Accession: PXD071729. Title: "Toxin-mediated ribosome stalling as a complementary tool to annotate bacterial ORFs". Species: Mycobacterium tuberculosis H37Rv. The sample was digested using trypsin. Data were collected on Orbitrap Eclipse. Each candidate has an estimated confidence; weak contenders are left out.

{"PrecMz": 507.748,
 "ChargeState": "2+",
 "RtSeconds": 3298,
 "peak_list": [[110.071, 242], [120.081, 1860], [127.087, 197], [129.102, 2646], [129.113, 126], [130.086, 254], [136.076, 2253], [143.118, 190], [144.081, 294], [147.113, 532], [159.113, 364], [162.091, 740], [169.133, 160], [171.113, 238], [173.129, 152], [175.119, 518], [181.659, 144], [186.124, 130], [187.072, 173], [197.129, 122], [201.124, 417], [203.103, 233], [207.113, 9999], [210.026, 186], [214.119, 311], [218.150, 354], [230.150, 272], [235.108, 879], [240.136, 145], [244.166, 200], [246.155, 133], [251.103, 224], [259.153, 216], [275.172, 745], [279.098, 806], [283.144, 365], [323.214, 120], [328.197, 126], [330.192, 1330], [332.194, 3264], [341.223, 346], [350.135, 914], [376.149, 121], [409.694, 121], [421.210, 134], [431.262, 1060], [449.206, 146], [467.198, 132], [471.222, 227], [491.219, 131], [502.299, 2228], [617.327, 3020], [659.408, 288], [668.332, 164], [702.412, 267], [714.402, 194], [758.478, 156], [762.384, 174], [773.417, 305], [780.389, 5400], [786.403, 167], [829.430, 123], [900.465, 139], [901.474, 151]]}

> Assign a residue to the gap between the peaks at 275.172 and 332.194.
A residue mass of 57.021, that of glycine (G), matches the observed gap of 57.022.

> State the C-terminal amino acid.
That is lysine (K).

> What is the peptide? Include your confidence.
SFYDAVGGAK (prob. 0.99)

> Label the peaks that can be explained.
y(1) at 147.113, y(2) at 218.150, y(3) at 275.172, y(4) at 332.194, y(5) at 431.262, y(6) at 502.299, y(7) at 617.327, y(8) at 780.389, b(2) at 235.108, y(1)-H2O at 129.102, y(1)-NH3 at 130.086, y(2)-NH3 at 201.124, y(8)-H2O at 762.384, a(2) at 207.113, int(AV-CO) at 143.118, int(AV) at 171.113, int(DA) at 187.072, int(VGG) at 214.119, int(YD-CO) at 251.103, int(YD) at 279.098, int(YDA) at 350.135, int(YDAV) at 449.206, imm(F) at 120.081, imm(Y) at 136.076

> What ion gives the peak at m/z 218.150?
The peak at m/z 218.150 is assigned to y(2), which represents the last 2 residues (AK), charge 1+.